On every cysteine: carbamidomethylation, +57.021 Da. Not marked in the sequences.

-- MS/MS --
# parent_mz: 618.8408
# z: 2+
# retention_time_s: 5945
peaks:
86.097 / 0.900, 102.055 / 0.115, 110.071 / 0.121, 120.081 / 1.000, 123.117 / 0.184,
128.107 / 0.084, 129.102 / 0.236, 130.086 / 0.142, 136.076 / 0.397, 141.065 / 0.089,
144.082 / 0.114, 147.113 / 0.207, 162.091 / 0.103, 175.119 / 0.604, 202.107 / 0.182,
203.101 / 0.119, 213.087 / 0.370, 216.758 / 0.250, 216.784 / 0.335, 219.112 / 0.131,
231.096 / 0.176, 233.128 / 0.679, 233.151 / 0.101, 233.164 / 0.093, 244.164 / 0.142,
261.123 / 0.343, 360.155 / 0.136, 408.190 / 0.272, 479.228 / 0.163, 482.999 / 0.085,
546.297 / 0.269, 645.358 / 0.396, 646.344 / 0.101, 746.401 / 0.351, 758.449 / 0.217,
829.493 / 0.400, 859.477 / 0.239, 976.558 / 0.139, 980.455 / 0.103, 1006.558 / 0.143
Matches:
  (+42.01)-AFFALVTNGVR 0.85
Calculated monoisotopic mass: 1235.6663 Da
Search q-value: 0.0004
Precursor neutral mass: 1235.667 Da
Fragment ions:
175.119,y1
546.297,y5
645.358,y6
758.449,y7
829.493,y8
976.558,y9
261.123,b2
408.190,b3
479.228,b4
233.128,a2
219.112,int FA
86.097,immonium L/I
120.081,immonium F

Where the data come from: Organism(s): Mus musculus. Sample details: strain: C57BL/6; material: jejunum enterocytes. Proteins were subjected to digestion with trypsin. How were the ions fragmented? By HCD.